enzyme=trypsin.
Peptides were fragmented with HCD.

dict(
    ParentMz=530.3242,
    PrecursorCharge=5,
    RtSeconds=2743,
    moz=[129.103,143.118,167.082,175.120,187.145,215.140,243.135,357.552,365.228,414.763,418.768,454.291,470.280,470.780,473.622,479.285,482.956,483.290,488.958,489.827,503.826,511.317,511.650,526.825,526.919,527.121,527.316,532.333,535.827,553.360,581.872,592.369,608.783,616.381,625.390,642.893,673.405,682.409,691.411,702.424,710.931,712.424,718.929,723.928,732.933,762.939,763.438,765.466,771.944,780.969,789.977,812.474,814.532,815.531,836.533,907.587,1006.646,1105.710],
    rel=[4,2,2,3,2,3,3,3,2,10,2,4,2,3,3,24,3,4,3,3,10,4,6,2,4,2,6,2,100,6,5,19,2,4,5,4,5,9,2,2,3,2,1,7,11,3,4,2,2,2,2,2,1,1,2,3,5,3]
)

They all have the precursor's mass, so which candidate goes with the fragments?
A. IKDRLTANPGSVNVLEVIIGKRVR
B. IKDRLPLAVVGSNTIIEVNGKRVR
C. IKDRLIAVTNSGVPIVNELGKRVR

Candidate B. Looking at matched b and y ions, we get 2 for A, 22 for B and 8 for C.

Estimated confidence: near certain
What each peak is: 175.120 is y1, 365.228 is y6(2+), 414.763 is y7(2+), 479.285 is y8(2+), 535.827 is y9(2+), 357.552 is y9(3+), 592.369 is y10(2+), 642.893 is y11(2+), 771.944 is y14(2+), 712.424 is y20(3+), 836.533 is b7, 418.768 is b7(2+), 454.291 is b8(2+), 1006.646 is b9, 503.826 is b9(2+), 1105.710 is b10, 553.360 is b10(2+), 581.872 is b11(2+), 625.390 is b12(2+), 682.409 is b13(2+), 732.933 is b14(2+), 488.958 is b14(3+), 470.280 is y8-H2O(2+), 526.825 is y9-H2O(2+), 527.316 is y9-NH3(2+), 762.939 is y14-H2O(2+), 812.474 is y15-H2O(2+), 616.381 is b12-H2O(2+), 673.405 is b13-H2O(2+), 723.928 is b14-H2O(2+), 780.969 is b15-NH3(2+), 526.919 is p-NH3(5+), 187.145 is int. TI-CO, 215.140 is int. TI, 243.135 is int. IE, 470.780 is y8-H2O(2+) 13C, 527.121 is p-NH3(5+) 13C, 763.438 is y14-H2O(2+) 13C